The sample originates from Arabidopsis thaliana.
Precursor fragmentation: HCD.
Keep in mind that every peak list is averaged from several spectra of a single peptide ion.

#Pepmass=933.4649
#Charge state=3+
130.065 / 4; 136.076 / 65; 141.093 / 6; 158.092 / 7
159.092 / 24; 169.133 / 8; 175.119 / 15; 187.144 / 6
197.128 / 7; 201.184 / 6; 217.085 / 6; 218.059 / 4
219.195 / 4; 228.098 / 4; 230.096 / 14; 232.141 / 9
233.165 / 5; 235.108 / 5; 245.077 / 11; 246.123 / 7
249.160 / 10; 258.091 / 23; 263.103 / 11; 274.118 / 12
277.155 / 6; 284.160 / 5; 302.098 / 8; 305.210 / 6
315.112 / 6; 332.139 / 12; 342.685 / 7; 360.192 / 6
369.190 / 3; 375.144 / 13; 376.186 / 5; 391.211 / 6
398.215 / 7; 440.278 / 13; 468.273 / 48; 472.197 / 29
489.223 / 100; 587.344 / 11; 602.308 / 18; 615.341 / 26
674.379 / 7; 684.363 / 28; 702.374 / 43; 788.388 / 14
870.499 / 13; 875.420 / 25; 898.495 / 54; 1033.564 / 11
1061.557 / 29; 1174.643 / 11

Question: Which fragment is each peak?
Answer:
y1 +R 175.119
y2 +G 232.141
y4 +PC[+57.0215] 489.223
y5 +I 602.308
y6 +W 788.388
y7 +S 875.420
b1 +[+304.2054]-Y 468.273
b2 +F 615.341
b3 +S 702.374
b5 +PV 898.495
b6 +Y 1061.557
b7 +L 1174.643
y1-NH3 158.092
y3-NH3 375.144
y4-NH3 472.197
b3-H2O 684.363
a1 440.278
a2 587.344
a3 674.379
a5 870.499
a6 1033.564
int PV-CO 169.133
int PV 197.128
int DE-CO 217.085
int C[+57.0215]G 218.059
int PC[+57.0215]-CO 230.096
int FS 235.108
int DE 245.077
int SW-CO 246.123
int YL-CO 249.160
int PC[+57.0215] 258.091
int FD 263.103
int SW 274.118
int YL 277.155
int SPV 284.160
int DEG 302.098
int PC[+57.0215]G 315.112
int PVY 360.192
int LFD 376.186
Y immonium 136.076
W immonium 159.092
tag ion 305.210

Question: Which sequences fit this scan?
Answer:
1. [+304.2054]-YFSPVYLFDEGSTISWIPC[+57.0215]GR, probability 99%

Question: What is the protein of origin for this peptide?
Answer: Phosphoribulokinase, chloroplastic (At1g32060, P25697), residues 271 to 291.

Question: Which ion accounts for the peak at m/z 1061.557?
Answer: m/z 1061.557 corresponds to b6, i.e. the first 6 residues (YFSPVY), charge 1+.

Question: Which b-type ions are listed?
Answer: b1, b2, b3, b5, b6 and b7.